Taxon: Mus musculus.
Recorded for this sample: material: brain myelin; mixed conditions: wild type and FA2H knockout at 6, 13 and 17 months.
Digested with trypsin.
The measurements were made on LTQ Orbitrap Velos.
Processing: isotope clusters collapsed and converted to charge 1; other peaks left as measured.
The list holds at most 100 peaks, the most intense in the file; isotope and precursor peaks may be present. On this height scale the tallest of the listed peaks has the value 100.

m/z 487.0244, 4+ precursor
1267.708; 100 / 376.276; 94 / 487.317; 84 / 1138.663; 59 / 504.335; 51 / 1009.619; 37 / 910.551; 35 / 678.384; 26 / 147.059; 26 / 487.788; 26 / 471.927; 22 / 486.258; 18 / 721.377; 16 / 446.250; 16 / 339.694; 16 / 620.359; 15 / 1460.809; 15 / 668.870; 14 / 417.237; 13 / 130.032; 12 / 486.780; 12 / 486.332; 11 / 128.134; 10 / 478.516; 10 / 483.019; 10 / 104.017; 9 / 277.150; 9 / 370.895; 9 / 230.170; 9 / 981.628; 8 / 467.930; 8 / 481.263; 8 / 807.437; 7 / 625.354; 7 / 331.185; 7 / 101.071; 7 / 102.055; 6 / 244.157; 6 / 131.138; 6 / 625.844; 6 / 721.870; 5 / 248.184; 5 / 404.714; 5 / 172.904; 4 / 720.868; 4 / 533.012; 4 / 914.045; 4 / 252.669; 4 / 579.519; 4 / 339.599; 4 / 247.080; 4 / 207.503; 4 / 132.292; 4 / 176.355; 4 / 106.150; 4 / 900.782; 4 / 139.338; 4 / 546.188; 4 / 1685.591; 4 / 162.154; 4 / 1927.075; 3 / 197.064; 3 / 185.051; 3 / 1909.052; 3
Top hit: [+229.1629]-HGEK[+229.1629]VEEC[+71.0371]QK[+229.1629]
Est. probability: 0.99
Other possibilities: nothing close
Modifications: a TMT 6/10/11-plex tag on the N-terminus, a TMT 6/10/11-plex tag on K4, propionamide on C8 and a TMT 6/10/11-plex tag on K10
Calculated monoisotopic mass: 1944.0707 Da
Precursor error: -1.1 ppm
Explained intensity: 54%
Bond coverage: 7 of 9
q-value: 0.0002
Observed mass: 1944.068 Da
Residues whose order the peaks leave open: H1-E3
Fragment assignments: imm. Q at 101.071, imm. E at 102.055, reporter ion at 128.134, reporter ion at 131.138, intact tag at 230.170, y2-NH3(2+) at 244.157, y2(2+) at 252.669, b3(2+) at 277.150, y3(2+) at 339.694, y1 at 376.276, y2 at 504.335, b7-H2O(2+) at 625.354, b7-NH3(2+) at 625.844, y3 at 678.384, b8(2+) at 721.377, b4 at 910.551, a5 at 981.628, b5 at 1009.619, b6 at 1138.663, b7 at 1267.708